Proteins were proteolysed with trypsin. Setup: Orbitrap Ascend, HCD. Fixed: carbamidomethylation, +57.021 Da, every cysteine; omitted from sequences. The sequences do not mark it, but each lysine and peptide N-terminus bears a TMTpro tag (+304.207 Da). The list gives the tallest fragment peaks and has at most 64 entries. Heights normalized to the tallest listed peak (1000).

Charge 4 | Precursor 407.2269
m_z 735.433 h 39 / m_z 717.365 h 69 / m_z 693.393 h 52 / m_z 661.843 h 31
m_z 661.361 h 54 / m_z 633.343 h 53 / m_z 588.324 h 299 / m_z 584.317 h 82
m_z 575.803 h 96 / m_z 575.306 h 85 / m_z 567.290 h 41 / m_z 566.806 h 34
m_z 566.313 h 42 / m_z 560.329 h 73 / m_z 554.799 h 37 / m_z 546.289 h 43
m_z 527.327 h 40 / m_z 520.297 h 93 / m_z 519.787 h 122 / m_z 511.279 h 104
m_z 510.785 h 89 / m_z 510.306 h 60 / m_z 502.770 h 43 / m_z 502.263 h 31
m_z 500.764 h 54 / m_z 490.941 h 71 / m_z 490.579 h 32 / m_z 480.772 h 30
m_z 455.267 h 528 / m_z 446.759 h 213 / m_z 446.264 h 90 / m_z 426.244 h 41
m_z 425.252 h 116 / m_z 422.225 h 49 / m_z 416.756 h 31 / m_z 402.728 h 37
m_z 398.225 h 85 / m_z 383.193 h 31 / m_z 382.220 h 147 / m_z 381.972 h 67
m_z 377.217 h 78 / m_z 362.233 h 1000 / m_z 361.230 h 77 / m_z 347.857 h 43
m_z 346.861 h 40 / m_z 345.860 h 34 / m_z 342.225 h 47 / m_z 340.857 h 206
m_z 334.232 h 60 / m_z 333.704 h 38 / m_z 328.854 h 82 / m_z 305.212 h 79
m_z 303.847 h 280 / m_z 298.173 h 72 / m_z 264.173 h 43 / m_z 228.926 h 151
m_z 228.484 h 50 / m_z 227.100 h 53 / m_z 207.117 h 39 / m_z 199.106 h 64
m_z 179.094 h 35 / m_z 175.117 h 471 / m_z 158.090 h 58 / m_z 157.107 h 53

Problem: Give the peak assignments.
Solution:
y1+ 175.117
y4++ 264.173
y5++ 342.225
y5+++ 228.484
y7++ 455.267
y7+++ 303.847
y8++ 519.787
y8+++ 346.861
y10+++ 422.225
b1+ 362.233
b3+ 588.324
b4+ 717.365
y1-H2O+ 157.107
y1-NH3+ 158.090
y4-NH3+ 510.306
y5-NH3++ 333.704
y6-NH3++ 398.225
y7-H2O++ 446.264
y7-NH3++ 446.759
y8-H2O++ 510.785
y8-NH3++ 511.279
y9-H2O++ 575.306
a3+ 560.329
parent-H2O++++ 402.728
int. PE-CO 199.106
int. PE 227.100
whole tag 305.212
y9-H2O++ 13C 575.803

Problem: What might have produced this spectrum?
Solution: {"GPEEPERPVRR": 0.99}